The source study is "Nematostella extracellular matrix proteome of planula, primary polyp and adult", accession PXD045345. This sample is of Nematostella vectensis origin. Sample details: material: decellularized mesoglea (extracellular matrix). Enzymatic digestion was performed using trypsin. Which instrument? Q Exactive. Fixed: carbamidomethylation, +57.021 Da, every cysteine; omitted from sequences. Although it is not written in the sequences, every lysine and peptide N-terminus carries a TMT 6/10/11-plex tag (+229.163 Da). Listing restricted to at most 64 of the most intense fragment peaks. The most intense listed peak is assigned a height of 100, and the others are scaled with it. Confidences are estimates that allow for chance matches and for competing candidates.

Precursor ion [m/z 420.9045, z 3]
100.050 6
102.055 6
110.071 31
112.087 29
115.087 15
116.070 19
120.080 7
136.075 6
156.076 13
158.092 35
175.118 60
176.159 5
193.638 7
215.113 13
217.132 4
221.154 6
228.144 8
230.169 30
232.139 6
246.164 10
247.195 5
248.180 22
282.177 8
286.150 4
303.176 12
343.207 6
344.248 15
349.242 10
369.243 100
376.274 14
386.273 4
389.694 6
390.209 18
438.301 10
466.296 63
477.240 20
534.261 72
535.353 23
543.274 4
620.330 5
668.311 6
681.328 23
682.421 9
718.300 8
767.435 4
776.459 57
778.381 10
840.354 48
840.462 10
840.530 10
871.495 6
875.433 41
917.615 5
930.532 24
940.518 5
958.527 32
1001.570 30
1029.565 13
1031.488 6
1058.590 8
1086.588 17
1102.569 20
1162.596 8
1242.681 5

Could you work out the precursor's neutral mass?
Neutral mass: 1259.692 Da; formula: (m/z − 1.00728) × 3.

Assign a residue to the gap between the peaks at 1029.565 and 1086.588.
A difference of 57.023 is observed; it matches glycine (G), residue mass 57.021.

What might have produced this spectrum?
RPPFGSSAGR
Confidence in the match: secure

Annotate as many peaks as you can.
112.087 (imm R-NH3), 120.080 (imm F), 158.092 (y1-NH3), 175.118 (y1), 193.638 (b1++), 215.113 (y2-NH3), 230.169 (intact tag), 232.139 (y2), 282.177 (b3-NH3++), 286.150 (y3-NH3), 303.176 (y3), 386.273 (b1), 389.694 (y8++), 390.209 (y4), 466.296 (b2-NH3), 477.240 (y5), 534.261 (y6), 681.328 (y7), 767.435 (b5-NH3), 778.381 (y8), 871.495 (b6), 875.433 (y9), 930.532 (a7), 940.518 (b7-H2O), 958.527 (b7), 1001.570 (a8), 1029.565 (b8), 1058.590 (a9), 1086.588 (b9)

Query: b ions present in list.
b1, b6, b7, b8 and b9.

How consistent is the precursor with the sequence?
Since the calculated m/z is 420.9052, the error works out to -1.7 ppm.

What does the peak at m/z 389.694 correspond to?
That peak, m/z 389.694, is y8++: the last 8 residues (PFGSSAGR), charge 2+.

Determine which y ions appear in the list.
y1, y2, y3, y4, y5, y6, y7, y8 and y9.